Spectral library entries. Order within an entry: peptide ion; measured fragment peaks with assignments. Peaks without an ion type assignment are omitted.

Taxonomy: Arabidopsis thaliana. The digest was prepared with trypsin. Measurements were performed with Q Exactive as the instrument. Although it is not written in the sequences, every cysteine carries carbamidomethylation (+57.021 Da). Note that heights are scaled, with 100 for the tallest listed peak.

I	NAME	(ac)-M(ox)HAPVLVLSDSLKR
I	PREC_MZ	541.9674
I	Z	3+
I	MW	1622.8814
169.133|3 int(PV-28)
175.119|65 y1
197.128|6 int(PV)
209.104|6 int(HA)
263.114|3 b2-64
327.112|39 b2
334.152|16 b3-64
370.153|7 a3
398.149|100 b3
486.298|3 y4-17
503.331|41 y4
530.276|3 b5-64
594.272|44 b5
705.391|92 y6
707.354|22 b6
818.475|65 y7
917.546|14 y8
Reliability: 99%